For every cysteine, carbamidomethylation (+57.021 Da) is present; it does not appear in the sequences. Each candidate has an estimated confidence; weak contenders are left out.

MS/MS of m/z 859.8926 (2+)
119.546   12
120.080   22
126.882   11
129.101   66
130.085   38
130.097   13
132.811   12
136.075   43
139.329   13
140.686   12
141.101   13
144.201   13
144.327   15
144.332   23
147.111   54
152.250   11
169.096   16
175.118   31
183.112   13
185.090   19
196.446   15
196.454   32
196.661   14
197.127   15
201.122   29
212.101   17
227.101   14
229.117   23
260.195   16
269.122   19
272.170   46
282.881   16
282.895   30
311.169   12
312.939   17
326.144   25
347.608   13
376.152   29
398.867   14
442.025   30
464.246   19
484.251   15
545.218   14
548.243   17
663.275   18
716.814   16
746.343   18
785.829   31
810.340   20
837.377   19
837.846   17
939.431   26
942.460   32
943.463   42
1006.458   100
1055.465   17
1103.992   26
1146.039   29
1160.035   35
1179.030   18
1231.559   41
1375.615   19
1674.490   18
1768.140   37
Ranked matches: {"GATGGPGNTPVFDM(+15.99)EPR": "good"}
Modifications: oxidation on M14
Precursor error: -1.4 ppm
Organism: Sparus aurata
Precursor neutral mass: 1717.771 Da
Peak identities:
y1	175.118
y2	272.170
y4	548.243
y5	663.275
y6	810.340
y8	1006.458
y12	1375.615
y4-64	484.251
y6-64	746.343
y8-64	942.460
b3-18	212.101
b4-18	269.122
b5-18	326.144
F immonium	120.080

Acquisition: The sample is from Sparus aurata. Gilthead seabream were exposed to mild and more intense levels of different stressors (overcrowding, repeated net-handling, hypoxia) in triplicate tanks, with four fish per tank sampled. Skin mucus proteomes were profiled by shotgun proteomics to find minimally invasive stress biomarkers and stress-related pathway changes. Cleavage enzyme: trypsin. Spectra were acquired on Q Exactive.